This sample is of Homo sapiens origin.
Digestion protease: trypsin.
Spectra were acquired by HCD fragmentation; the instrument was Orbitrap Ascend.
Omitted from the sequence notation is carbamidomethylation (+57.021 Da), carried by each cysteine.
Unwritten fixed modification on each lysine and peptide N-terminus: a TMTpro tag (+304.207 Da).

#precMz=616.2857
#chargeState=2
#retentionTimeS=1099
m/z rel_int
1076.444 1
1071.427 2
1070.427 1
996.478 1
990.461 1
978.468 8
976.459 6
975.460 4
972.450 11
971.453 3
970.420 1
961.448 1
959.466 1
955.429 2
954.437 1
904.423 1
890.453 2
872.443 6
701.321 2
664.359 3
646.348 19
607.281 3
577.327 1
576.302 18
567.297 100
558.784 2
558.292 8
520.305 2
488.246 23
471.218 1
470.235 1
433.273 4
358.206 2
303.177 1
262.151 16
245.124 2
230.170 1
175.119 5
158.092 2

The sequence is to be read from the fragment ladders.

Neutral mass 1230.557 Da (precursor m/z 616.2857, 2+).

y ions in order from the C-terminus, measured from water plus a proton (19.018):
y1 175.119: +156.101 = R
y2 262.151: +87.032 = S
y4 488.246: +226.095 = possibly E + P (order not shown)
MH+ minus the last y ion: 743.32 = a gap that this step does not resolve

The b ions, taken from the N-terminus, build up from a proton (1.007):
b1 433.273: +432.266 = Q with the terminal +304.21
b2 520.305: +87.032 = S
b3 577.327: +57.022 = G
b(n) 970.420: +393.093 = a gap that this step does not resolve
Whole peptide (MH+, less water) minus the last b ion: 243.13 = possibly R + S (order not shown)

From b 577.327, y 488.246 and the neutral mass: 167.00 = S(+79.97)

Result: QSGS(+79.97)[gap 226.095]SR, incomplete where a mass is shown.

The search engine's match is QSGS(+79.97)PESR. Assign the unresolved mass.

The gap of 226.095 is PE, calculated 226.095.
Calculated mass 1230.557 Da; observed 1230.557 Da.

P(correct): 0.99
Matched peaks:
| m/z | ion |
|---|---|
| 175.119 | y1 |
| 262.151 | y2 |
| 488.246 | y4 |
| 433.273 | b1 |
| 520.305 | b2 |
| 577.327 | b3 |
| 970.420 | b6 |
| 158.092 | y1-NH3 |
| 245.124 | y2-NH3 |
| 470.235 | y4-H2O |
| 471.218 | y4-NH3 |
| 701.321 | y7-H3PO4 |
| 646.348 | b4-H3PO4 |
| 872.443 | b6-H3PO4 |
| 567.297 | p-H3PO4²⁺ |
| 607.281 | p-H2O²⁺ |